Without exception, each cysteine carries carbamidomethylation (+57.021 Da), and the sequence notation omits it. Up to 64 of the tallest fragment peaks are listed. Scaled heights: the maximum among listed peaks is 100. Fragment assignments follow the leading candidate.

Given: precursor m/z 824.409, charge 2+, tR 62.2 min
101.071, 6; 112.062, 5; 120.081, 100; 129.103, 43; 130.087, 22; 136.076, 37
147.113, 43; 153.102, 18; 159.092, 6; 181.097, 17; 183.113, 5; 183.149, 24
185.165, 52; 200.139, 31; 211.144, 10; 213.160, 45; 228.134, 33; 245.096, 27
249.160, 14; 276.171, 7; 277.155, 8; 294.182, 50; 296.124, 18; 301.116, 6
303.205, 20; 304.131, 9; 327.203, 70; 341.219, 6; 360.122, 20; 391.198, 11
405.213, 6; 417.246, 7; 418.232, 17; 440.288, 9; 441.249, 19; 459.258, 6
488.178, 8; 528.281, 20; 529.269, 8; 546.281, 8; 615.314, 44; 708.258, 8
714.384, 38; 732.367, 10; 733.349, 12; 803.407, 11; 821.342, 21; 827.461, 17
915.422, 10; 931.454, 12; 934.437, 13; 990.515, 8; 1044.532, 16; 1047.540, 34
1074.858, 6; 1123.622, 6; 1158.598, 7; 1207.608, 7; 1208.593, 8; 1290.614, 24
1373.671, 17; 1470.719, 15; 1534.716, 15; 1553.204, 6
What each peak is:
101.071	imm Q
120.081	imm F
129.103	y1-H2O
130.087	y1-NH3
136.076	imm Y
147.113	y1
183.149	a2
211.144	b2
245.096	int(PM[Oxidation])
276.171	y2-H2O
277.155	y2-NH3
294.182	y2
301.116	int(DQG)
360.122	int(PM[Oxidation]D)
441.249	y3
488.178	int(PM[Oxidation]DQ)
528.281	y4
615.314	y5
714.384	y6
821.342	b7
827.461	y7
934.437	b8
990.515	y8
1047.540	y9
1158.598	y10-NH3
1290.614	y11
1373.671	y12-CH4SO
1470.719	y13-CH4SO
1534.716	y13
Suggested sequence: LPM[Oxidation]DQGYIVSSFFK
P(correct): 99%
PTMs: oxidation on M3; Formula: C77H114N16O22S; Calculated mass: 1646.8014 Da; Intensity explained: 57%; Bond coverage: 12 of 13; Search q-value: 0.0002; From protein: Uncharacterized protein (TPE_2369, S6A1Q5); Location: 18-31; Precursor neutral mass: 1646.803 Da
Likely co-fragmented peptide: VLNLYIQAWENGVK (2+), giving b2 213.160, y3 303.205, b3 327.203, y4 417.246, b4 440.288, y6 732.367, y7 803.407, y10 1207.608

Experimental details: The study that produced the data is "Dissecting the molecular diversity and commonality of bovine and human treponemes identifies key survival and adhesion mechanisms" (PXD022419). Sample details: organism: Treponema pedis; material: cell pellet. Peptides were generated by digestion with trypsin. Which instrument? Q Exactive.